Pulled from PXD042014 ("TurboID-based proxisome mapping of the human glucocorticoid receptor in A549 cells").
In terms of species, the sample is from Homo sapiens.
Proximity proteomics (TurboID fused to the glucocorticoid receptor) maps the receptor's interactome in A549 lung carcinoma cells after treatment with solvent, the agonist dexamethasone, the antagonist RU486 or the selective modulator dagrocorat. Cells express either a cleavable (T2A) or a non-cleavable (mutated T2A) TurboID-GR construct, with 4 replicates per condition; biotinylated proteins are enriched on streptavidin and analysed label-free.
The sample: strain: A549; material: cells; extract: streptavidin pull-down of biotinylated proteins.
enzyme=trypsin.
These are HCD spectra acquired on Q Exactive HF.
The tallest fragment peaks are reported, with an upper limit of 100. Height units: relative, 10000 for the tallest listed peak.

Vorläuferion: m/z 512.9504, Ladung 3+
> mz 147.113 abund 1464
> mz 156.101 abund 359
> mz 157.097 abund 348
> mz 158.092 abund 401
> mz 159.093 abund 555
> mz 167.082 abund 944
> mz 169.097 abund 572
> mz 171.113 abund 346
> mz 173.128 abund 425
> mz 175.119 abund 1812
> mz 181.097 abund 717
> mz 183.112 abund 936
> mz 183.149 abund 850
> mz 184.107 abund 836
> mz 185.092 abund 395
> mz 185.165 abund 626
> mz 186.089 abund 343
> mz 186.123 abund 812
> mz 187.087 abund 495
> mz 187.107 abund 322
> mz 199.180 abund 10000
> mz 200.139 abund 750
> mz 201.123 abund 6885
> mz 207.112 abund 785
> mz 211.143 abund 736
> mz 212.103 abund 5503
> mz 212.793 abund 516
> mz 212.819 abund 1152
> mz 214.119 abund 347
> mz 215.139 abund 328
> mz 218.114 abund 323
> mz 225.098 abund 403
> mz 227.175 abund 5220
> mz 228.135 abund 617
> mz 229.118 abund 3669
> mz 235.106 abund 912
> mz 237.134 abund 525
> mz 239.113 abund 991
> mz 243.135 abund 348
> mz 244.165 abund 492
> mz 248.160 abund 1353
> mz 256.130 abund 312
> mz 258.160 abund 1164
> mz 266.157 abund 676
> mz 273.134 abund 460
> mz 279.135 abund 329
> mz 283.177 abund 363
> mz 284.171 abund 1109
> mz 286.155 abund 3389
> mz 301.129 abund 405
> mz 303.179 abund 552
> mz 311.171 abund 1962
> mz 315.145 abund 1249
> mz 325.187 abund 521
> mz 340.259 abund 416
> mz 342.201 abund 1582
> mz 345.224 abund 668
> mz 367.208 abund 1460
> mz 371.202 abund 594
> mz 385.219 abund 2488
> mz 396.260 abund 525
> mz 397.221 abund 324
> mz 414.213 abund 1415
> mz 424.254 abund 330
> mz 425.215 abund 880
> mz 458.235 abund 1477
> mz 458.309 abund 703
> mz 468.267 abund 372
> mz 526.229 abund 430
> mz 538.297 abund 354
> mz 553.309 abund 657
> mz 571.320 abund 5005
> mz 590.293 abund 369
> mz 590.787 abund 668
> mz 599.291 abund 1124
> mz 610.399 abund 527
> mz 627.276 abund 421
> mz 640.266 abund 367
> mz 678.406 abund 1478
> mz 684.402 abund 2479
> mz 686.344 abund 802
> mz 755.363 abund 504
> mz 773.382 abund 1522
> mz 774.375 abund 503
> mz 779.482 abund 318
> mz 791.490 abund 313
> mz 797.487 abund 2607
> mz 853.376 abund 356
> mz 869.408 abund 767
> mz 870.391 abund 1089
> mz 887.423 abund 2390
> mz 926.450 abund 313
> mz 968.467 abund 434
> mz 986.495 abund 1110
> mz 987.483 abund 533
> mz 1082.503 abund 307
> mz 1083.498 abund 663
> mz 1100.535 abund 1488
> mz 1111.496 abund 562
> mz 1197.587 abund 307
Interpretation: IILPNVNSDSVHTK (99%)
Calculated mass: 1535.8308 Da
Error: -0.9 ppm
Backbone bonds with an ion: 11 of 13
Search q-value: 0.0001
Taxon: Homo sapiens
Stretches of unproven order: S10-V11
What each peak is: y1 (147.113); y3-H2O 2+ (184.107); a2 (199.180); b2 (227.175); y2 (248.160); int PNV (311.171); int LPN (325.187); b3 (340.259); y3-H2O (367.208); y3 (385.219); int LPNV (424.254); int PNVN (425.215); y5-H2O (553.309); y5 (571.320); y11-H2O 2+ (590.293); y11-NH3 2+ (590.787); y11 2+ (599.291); int PNVNSD (627.276); y6 (686.344); y7-H2O (755.363); y7 (773.382); y8-H2O (869.408); y8-NH3 (870.391); y8 (887.423); y9 (986.495); y10-NH3 (1083.498); y10 (1100.535); y11 (1197.587)